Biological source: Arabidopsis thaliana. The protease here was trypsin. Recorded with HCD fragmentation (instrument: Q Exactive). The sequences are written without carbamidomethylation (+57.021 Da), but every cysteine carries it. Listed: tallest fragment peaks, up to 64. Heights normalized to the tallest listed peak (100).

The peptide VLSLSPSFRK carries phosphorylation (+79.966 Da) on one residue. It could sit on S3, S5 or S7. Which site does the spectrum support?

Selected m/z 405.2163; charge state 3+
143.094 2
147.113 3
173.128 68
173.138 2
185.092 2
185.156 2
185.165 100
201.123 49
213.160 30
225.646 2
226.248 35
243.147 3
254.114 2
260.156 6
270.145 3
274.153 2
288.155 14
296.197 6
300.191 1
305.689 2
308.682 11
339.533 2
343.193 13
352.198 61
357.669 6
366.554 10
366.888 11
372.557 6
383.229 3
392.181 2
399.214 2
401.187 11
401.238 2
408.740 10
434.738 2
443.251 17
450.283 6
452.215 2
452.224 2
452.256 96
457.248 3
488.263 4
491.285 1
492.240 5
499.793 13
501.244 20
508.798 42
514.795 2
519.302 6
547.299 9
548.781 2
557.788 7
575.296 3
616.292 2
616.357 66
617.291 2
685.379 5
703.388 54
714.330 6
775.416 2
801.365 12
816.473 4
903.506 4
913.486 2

Ion evidence (y5++ at 357.669 and y5 at 714.330) fits S7, not S5. Looking at y6++ at 401.187, y5 at 714.330 and y6 at 801.365, the match is with S7, not with S3. site: S7 | peptide: VLSLSPS[Phospho]FRK.

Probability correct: 0.99
Marked peaks:
147.113,y1
173.128,internal LS-CO
185.092,internal SP
185.165,a2
201.123,internal LS
213.160,b2
225.646,y3++
260.156,y4-H3PO4++
270.145,internal SLS-H2O
288.155,internal SLS
300.191,b3
308.682,y5-H3PO4++
352.198,y6-H3PO4++
357.669,y5++
372.557,prec-H3PO4+++
392.181,y6-H2O++
399.214,prec-H2O+++
401.187,y6++
401.238,internal LSLS
408.740,y7-H3PO4++
450.283,y3
452.256,y8-H3PO4++
492.240,y8-H2O++
501.244,y8++
508.798,y9-H3PO4++
519.302,y4-H3PO4
548.781,y9-H2O++
557.788,y9++
616.357,y5-H3PO4
703.388,y6-H3PO4
714.330,y5
801.365,y6
816.473,y7-H3PO4
903.506,y8-H3PO4